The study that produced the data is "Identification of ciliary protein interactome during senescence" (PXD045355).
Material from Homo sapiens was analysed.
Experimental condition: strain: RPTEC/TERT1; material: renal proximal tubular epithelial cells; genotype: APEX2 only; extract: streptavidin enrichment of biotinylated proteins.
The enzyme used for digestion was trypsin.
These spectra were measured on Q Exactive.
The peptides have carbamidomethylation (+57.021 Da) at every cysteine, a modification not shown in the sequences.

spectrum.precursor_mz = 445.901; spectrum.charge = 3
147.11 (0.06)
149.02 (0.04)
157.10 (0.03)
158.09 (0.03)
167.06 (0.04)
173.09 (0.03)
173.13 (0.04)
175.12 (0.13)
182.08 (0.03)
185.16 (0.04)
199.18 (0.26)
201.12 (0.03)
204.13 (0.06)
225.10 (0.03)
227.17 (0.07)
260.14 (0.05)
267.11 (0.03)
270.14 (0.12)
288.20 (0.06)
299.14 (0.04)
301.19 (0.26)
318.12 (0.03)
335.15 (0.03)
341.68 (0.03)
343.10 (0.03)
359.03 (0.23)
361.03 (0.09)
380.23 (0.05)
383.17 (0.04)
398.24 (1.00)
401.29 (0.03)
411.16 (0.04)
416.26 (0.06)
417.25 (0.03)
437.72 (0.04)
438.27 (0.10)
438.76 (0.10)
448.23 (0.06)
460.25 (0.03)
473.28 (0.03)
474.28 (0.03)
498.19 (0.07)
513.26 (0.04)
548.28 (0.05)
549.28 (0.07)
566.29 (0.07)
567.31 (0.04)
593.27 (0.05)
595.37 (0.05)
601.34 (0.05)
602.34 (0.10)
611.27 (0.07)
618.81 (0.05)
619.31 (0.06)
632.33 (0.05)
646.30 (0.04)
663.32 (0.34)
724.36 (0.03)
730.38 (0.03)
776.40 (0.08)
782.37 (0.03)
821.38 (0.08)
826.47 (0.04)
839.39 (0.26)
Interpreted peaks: 147.11 -> y1; 204.13 -> y2; 301.19 -> y3; 398.24 -> y4; 513.26 -> y5; 826.47 -> y8; 618.81 -> y12^2+; 157.10 -> b2; 299.14 -> b6^2+; 411.16 -> int. GSEH; 619.31 -> y12^2+ isotope
Shortlist:
- VGSEHSLLDPPGK, probability 0.99
Modified residues: none; Chemical formula: C58H94N16O20; Theoretical neutral mass: 1334.6830 Da; Intensity explained: 32%; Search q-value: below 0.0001; Source protein: Erbin (ERBIN, Q96RT1); Residues: 1177-1189; Taxon: Homo sapiens; Neutral mass: 1334.681 Da